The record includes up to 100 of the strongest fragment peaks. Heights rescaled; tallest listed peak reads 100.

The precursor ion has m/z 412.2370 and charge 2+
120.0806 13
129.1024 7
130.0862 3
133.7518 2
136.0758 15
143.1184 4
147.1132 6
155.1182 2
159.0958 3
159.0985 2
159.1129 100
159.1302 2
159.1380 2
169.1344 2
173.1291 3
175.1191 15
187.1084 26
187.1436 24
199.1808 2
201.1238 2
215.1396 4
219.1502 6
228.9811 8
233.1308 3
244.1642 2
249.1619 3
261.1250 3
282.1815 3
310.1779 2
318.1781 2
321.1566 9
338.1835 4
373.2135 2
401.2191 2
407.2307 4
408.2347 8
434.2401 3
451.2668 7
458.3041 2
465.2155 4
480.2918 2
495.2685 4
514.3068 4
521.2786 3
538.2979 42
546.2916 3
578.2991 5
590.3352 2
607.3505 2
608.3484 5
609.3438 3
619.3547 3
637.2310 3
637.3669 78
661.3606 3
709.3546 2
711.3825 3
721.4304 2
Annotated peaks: y1 175.1191; y2 338.1835; y3 451.2668; y4 538.2979; y5 637.3669; b2 187.1084; b4 373.2135; y2-NH3 321.1566; y3-NH3 434.2401; y4-NH3 521.2786; y5-H2O 619.3547; y5-H2O++ 310.1779; a2 159.1129; internal-SL-CO 173.1291; internal-SL 201.1238; immonium Y 136.0758
Possible identities:
1) SVVSLYR - 99%
Modified residues: none
Monoisotopic mass: 822.4600 Da
Error: -0.6 ppm
Bonds covered: 5 of 6
Observed mass: 822.459 Da
Residues the ladder does not order: S1-V2

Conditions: Sample details: organism: Metallosphaera javensis; material: whole cells; treatment: none (host monoculture). The protease here was trypsin. The measurements used Orbitrap Exploris 480 as the mass spectrometer and HCD for fragmentation.